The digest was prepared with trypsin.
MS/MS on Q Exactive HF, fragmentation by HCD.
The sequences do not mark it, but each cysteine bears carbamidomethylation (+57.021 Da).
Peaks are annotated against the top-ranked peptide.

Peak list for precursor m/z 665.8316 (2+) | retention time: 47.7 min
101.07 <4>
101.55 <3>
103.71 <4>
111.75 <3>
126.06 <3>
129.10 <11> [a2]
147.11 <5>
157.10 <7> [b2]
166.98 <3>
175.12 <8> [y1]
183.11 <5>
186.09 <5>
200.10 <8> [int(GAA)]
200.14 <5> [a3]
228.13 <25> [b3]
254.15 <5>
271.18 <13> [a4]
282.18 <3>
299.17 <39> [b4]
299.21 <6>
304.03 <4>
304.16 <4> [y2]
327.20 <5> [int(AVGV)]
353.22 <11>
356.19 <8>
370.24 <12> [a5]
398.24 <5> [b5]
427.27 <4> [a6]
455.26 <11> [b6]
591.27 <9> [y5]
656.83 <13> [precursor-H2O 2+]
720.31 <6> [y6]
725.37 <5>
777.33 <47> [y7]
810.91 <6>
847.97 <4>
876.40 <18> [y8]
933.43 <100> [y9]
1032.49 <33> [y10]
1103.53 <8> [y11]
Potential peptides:
1. VGAAVGVGEGTEER: very strong, 99%
Mods: none
Chemical formula: C54H91N17O22
Calculated mass: 1329.6525 Da
Precursor error: -2.9 ppm
Backbone bonds with an ion: 10 of 13
Order taken from the database: V1-G2, G10-E12